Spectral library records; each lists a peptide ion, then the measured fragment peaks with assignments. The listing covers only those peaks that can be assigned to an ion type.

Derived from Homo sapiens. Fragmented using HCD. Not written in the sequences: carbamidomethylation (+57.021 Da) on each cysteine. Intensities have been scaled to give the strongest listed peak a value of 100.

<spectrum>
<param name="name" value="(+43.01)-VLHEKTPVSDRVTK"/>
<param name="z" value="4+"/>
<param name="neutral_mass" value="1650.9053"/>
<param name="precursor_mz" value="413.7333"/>
<x>110.071 115.087 129.102 130.086 143.081 147.113 301.175 353.198 359.194 380.190 393.223 395.203 402.732 451.258 466.256 501.784 503.951 508.288 522.267 618.357 621.345 630.351 650.362 687.379 688.365 705.388 804.458 901.510</x>
<RelativeIntensity>53 100 64 24 34 39 57 13 8 14 8 13 22 99 53 9 47 13 11 10 8 19 9 13 9 99 34 21</RelativeIntensity>
<annotation>"immonium H" "a1+" "y1-H2O+" "y1-NH3+" "b1+" "y1+" "y8+++" "y6++" "int(EKT)" "int(LHE)" "b3+" "int(HEK)" "y7++" "y8++" "y12+++" "y9++" "y13+++" "int(LHEK)" "b4+" "y5+" "y11-H2O++" "y11++" "b5+" "y6-H2O+" "y6-NH3+" "y6+" "y7+" "y8+"</annotation>
</spectrum>
Reliability: secure